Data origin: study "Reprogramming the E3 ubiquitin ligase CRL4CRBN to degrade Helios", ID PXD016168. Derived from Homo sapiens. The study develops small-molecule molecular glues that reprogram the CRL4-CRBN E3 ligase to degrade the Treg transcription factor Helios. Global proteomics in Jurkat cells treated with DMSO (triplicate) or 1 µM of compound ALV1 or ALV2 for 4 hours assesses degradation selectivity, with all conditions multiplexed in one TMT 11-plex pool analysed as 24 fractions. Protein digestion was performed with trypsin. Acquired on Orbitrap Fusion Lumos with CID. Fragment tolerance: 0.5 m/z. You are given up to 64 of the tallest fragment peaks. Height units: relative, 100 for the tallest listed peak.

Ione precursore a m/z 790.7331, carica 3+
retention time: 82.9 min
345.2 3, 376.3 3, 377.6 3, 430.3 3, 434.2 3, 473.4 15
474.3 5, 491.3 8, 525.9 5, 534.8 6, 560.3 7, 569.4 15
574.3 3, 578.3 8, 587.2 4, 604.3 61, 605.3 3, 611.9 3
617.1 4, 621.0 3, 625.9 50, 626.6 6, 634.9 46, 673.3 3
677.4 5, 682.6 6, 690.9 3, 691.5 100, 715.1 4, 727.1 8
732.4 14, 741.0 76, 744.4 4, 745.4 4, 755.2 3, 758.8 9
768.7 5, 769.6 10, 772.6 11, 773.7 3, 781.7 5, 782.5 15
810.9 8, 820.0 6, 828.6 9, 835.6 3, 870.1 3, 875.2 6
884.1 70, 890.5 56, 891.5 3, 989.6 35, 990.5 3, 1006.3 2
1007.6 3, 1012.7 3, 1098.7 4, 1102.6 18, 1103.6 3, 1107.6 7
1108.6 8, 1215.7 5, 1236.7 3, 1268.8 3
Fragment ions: {"604.3": "y5", "732.4": "y6", "890.5": "y8", "989.6": "y9", "1102.6": "y10", "1215.7": "y11", "491.3": "b7^2", "534.8": "b8^2", "1268.8": "b10", "634.9": "b10^2", "691.5": "b11^2", "741.0": "b12^2", "820.0": "b14^2", "884.1": "b15^2", "1012.7": "b17^2", "1098.7": "b19^2", "569.4": "b9-18^2", "625.9": "b10-18^2", "782.5": "b13-18^2", "810.9": "b14-18^2", "605.3": "y5 M+1", "891.5": "y8 M+1", "990.5": "y9 M+1", "1103.6": "y10 M+1"}
Match: (+229.16)-LGGHC(+57.02)LNSSLLVTGQPC(+57.02)GDR
Estimated probability: 0.99
Calculated mass: 2369.1783 Da; Error: -0.3 ppm; Backbone bonds with an ion: 10 of 19; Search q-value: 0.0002; Protein's organism: Homo sapiens; Observed mass: 2369.177 Da; Residues the ladder does not order: L1-N7, T13-G14, P16-C17, G18-D19